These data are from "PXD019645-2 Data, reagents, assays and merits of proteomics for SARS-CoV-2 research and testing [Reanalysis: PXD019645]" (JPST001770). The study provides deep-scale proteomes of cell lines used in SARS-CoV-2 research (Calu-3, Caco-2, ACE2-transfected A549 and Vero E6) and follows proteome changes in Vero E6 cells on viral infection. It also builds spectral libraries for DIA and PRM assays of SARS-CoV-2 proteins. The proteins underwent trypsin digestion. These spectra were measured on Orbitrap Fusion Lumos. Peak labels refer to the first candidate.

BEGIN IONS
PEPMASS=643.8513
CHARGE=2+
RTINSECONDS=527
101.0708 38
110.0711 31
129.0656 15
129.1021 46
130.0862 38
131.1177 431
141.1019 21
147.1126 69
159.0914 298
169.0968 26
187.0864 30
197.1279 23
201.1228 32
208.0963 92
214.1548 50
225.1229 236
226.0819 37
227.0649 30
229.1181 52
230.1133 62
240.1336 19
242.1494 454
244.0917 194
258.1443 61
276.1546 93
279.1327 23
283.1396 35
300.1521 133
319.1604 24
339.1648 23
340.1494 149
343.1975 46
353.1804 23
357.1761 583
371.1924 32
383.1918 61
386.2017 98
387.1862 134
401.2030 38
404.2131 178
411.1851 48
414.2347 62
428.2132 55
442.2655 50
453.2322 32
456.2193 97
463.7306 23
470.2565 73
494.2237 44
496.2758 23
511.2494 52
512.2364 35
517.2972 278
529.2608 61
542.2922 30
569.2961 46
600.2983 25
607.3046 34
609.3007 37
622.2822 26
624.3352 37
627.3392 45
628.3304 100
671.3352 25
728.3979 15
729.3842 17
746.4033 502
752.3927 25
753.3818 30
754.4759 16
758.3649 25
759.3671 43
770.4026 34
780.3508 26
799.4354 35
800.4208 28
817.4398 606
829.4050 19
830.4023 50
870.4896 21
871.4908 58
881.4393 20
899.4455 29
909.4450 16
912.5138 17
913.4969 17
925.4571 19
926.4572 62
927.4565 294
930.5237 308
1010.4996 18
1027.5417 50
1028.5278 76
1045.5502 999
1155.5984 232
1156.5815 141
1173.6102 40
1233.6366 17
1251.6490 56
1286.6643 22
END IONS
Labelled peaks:
ion	m/z
y1 +K	147.1126
y2 +E	276.1546
y3 +Q	404.2131
y4 +L	517.2972
y6 +TQ	746.4033
y7 +A	817.4398
y8 +L	930.5237
y9 +D	1045.5502
y10 +Q	1173.6102
b2 +LQ	242.1494
b3 +D	357.1761
b4 +L	470.2565
b7 +ATQ	770.4026
y1-H2O	129.1021
y1-NH3	130.0862
y2-H2O	258.1443
y3-H2O	386.2017
y3-NH3	387.1862
y5-H2O	627.3392
y5-NH3	628.3304
y6-H2O	728.3979
y7-H2O	799.4354
y7-NH3	800.4208
y8-H2O	912.5138
y8-NH3	913.4969
y9-H2O	1027.5417
y9-NH3	1028.5278
y10-H2O	1155.5984
y10-NH3	1156.5815
b2-NH3	225.1229
b3-H2O	339.1648
b3-NH3	340.1494
b4-NH3	453.2322
b6-H2O	624.3352
b7-H2O	752.3927
b7-NH3	753.3818
a2	214.1548
a4	442.2655
internal DL-CO	201.1228
internal DL	229.1181
internal TQ	230.1133
internal QD	244.0917
internal DLA	300.1521
internal TQL	343.1975
internal LQE-H2O	353.1804
internal LQE	371.1924
internal DLAT	401.2030
internal LATQ	414.2347
internal QDLA	428.2132
Imm-Q	101.0708
First choice: LQDLATQLQEK (confidence 0.99)
Modifications: none; Calculated monoisotopic mass: 1285.6878 Da; Backbone bonds with an ion: 9 of 10; Residues the ladder does not order: T6-Q7